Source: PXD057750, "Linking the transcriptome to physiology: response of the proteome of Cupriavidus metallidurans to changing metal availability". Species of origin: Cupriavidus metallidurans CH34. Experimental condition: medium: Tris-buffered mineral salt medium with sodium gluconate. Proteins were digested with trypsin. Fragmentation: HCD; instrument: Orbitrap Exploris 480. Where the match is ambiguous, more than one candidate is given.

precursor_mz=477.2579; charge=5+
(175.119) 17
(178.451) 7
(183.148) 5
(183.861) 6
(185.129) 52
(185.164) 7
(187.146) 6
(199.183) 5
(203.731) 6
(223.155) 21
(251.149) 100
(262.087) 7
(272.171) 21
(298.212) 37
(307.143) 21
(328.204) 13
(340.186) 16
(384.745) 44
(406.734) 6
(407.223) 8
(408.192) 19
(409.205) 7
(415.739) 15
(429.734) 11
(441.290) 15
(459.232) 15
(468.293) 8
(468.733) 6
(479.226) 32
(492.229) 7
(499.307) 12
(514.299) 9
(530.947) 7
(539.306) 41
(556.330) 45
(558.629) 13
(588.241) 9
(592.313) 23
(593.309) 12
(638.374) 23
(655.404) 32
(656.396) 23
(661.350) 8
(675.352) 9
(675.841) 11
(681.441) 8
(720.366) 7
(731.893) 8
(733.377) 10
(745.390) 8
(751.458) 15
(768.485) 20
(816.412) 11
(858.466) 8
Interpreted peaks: 307.143 y2 | 408.192 y3 | 479.226 y4 | 592.313 y5 | 745.390 b7 | 858.466 b8 | 429.734 b8++ | 675.352 b12++ | 731.893 b13++ | 530.947 b14+++
Peptide call: K(+57.02)DASGKTIPAWHIQTVIATC(+57.02)K
Confidence: 0.15
Not ruled out: KDASGK(+57.02)TIPAWHIQTVIATC(+57.02)K (0.15); (+57.02)-KDASGKTIPAWHIQTVIATC(+57.02)K (0.05)
Too few site-determining ions to place the modification firmly.
Observed mass: 2381.253 Da